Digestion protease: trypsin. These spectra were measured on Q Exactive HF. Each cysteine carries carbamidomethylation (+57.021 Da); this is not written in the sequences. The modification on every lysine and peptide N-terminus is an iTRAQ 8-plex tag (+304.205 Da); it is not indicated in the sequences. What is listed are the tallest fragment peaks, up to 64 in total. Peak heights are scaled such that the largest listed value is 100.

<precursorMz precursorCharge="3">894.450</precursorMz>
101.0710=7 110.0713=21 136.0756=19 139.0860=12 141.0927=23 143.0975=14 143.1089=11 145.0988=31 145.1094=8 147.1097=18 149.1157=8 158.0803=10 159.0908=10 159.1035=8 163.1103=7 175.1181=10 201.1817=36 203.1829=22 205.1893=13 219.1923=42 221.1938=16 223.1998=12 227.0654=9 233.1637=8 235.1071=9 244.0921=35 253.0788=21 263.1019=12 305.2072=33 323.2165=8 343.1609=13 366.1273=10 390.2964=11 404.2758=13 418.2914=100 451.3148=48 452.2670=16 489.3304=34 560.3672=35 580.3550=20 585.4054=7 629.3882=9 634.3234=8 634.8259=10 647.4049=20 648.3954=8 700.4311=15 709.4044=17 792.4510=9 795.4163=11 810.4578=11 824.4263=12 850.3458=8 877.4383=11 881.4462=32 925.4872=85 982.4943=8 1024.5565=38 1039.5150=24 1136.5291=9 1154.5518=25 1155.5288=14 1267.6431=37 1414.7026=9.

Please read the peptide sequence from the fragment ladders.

The precursor at m/z 894.450 with charge 3+ has a neutral mass of 2680.328 Da.

y series, read from the C-terminus, starting from water plus a proton (19.018):
y1 451.3148: +432.2970 = K(+304.21)
y2 580.3550: +129.0402 = E
y3 709.4044: +129.0494 = E
y4 824.4263: +115.0219 = D
y5 881.4462: +57.0199 = G
y6 982.4943: +101.0481 = T
y7 1039.5150: +57.0207 = G
y8 1154.5518: +115.0368 = D
How far from the last y ion to MH+? 1526.78 = residues left unassigned

b ions in order from the N-terminus, measured from a proton (1.007):
b1 418.2914: +417.2841 = L/I with the terminal +304.21
b2 489.3304: +71.0390 = A
b3 560.3672: +71.0368 = A
b4 647.4049: +87.0377 = S
b5 810.4578: +163.0529 = Y
b6 925.4872: +115.0294 = D
b7 1024.5565: +99.0693 = V
b9 1267.6431: +243.0866 = a gap that fits D + Q, or E + N, or G + W (order open)
b10 1414.7026: +147.0595 = F

From b 1414.7026, y 1154.5518 and the neutral mass: 113.09 = L/I

These steps get as far as LAASYDV[243.0866 Da]FLDGTGDEEK, leaving the gaps open. Read L as L or I.

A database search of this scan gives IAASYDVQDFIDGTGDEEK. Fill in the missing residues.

QD accounts for the 243.0866 gap (calc. 243.086).
Whole peptide: calculated 2680.333 Da, measured 2680.328.

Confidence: 0.99
Fragment annotation:
| m/z | ion |
|---|---|
| 451.3148 | y1 |
| 580.3550 | y2 |
| 709.4044 | y3 |
| 824.4263 | y4 |
| 881.4462 | y5 |
| 982.4943 | y6 |
| 1039.5150 | y7 |
| 1154.5518 | y8 |
| 634.3234 | y9^2 |
| 418.2914 | b1 |
| 489.3304 | b2 |
| 560.3672 | b3 |
| 647.4049 | b4 |
| 810.4578 | b5 |
| 925.4872 | b6 |
| 1024.5565 | b7 |
| 1267.6431 | b9 |
| 1414.7026 | b10 |
| 1136.5291 | y8-H2O |
| 629.3882 | b4-H2O |
| 792.4510 | b5-H2O |
| 390.2964 | a1 |
| 235.1071 | internal-DF-CO |
| 244.0921 | internal-QD |
| 263.1019 | internal-DF |
| 343.1609 | internal-DVQ |
| 366.1273 | internal-SYD |
| 101.0710 | immonium Q |
| 136.0756 | immonium Y |
| 634.8259 | y9^2 M+1 |